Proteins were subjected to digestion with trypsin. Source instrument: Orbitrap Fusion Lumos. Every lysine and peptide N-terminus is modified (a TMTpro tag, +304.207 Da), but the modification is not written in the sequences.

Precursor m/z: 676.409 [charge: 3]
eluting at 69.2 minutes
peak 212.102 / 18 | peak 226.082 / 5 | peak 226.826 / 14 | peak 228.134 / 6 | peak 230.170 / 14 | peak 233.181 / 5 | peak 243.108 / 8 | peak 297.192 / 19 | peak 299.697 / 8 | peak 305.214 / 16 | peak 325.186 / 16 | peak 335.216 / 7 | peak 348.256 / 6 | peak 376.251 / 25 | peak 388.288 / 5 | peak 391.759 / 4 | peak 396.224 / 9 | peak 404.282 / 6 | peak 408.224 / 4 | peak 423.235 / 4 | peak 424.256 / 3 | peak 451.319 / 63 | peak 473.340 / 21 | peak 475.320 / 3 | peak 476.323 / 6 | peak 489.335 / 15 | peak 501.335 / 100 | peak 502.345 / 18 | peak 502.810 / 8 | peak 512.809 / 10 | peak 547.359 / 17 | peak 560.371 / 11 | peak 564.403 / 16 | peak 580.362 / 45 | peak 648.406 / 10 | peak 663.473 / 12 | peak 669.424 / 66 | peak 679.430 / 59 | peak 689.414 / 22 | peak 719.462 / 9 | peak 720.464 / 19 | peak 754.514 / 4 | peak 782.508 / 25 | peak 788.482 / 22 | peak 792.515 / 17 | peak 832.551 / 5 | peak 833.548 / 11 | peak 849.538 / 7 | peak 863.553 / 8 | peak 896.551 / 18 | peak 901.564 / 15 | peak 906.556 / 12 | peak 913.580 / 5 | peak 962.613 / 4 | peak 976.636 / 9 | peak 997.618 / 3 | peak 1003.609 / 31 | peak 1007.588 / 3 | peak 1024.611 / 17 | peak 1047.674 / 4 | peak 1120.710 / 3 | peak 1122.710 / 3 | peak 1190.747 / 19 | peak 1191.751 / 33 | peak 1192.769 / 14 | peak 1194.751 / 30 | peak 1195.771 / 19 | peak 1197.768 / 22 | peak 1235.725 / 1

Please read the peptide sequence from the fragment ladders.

The precursor ion (m/z 676.409, charge 3+) has a neutral mass of 2026.205 Da.

y series, reading in from the C-terminus, initial value water plus a proton (19.018):
y1 451.319: +432.301 = K(+304.21)
y2 580.362: +129.043 = E
y3 679.430: +99.068 = V
y4 792.515: +113.085 = L/I
y5 849.538: +57.023 = G
y6 906.556: +57.018 = G
y7 1003.609: +97.053 = P
Remainder from the last y ion to MH+: 1023.60 = a stretch of undetermined residues

b ladder (N-terminus first), start = proton (1.007):
b2 501.335: +500.328 = maybe P + V, after taking off the terminal +304.21; order not shown
b4 669.424: +168.089 = maybe A + P; order not shown
b5 782.508: +113.084 = L/I
b6 896.551: +114.043 = N
b7 1024.611: +128.060 = Q

From these steps alone: (500.328 Da)(168.089 Da)LNQPGGLVEK. L = Leu or Ile.

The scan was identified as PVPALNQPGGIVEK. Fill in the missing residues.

500.328 = (+304.21)-PV (calculated 500.328)
168.089 = PA (calculated 168.090)
The peptide's calculated mass is 2026.207 Da.

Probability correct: 99%
Peak identities:
501.335  b2
669.424  b4
451.319  y1
679.430  y3
580.362  y2
1003.609  y7
782.508  b5
473.340  a2
212.102  PGG internal
896.551  b6
1024.611  b7
792.515  y4
325.186  PGGI internal
305.214  intact tag
906.556  y6
396.224  PALN internal
243.108  NQ internal
849.538  y5
228.134  LN internal
754.514  a5
1007.588  b7-NH3
424.256  PGGIV internal